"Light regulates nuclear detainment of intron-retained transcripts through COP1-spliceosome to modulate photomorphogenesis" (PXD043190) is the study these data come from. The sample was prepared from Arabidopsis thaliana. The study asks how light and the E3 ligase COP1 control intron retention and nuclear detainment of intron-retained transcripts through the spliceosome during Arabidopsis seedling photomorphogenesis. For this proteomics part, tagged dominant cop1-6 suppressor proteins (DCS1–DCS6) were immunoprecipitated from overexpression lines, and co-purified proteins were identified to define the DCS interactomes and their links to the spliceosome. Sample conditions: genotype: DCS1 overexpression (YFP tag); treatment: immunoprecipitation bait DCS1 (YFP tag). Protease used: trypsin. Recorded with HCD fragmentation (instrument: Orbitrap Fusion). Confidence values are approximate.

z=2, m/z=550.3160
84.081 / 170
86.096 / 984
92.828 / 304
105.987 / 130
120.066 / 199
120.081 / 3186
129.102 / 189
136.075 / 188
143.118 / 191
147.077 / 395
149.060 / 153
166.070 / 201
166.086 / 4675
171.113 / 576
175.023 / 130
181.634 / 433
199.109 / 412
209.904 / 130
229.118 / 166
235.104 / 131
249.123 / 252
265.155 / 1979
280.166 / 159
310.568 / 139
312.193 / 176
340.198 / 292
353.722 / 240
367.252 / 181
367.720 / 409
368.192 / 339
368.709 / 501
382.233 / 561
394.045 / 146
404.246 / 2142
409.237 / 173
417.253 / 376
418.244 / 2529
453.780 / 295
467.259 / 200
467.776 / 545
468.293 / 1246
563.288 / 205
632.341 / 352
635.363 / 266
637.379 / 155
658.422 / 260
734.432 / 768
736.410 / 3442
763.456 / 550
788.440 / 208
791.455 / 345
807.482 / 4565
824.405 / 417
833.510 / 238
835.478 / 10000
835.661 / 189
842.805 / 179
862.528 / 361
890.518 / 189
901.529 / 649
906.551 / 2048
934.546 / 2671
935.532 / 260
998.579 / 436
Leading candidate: TPLRPGGGVVF
Match confidence: 99%
Modifications: none; Calculated mass: 1098.6186 Da; Precursor mass error: -1.0 ppm; Explained intensity: 77%; Bond coverage: 8 of 10; Observed mass: 1098.617 Da; Peptide ends: one end was not made by the enzyme
Assignments: [(166.09, "y1 +F"), (265.16, "y2 +V"), (632.34, "y7"), (788.44, "y8 +R"), (901.53, "y9 +L"), (998.58, "y10 +P"), (199.11, "b2 +TP"), (312.19, "b3 +L"), (468.29, "b4 +R"), (340.20, "b7²⁺ +PGG"), (736.41, "b8 +G"), (368.71, "b8²⁺"), (835.48, "b9 +V"), (418.24, "b9²⁺"), (934.55, "b10 +V"), (467.78, "b10²⁺"), (409.24, "b9-H2O²⁺"), (171.11, "a2"), (807.48, "a9"), (906.55, "a10"), (368.19, "int. PGGGV"), (467.26, "int. PGGGVV"), (86.10, "imm(L/I)"), (120.08, "imm(F)")]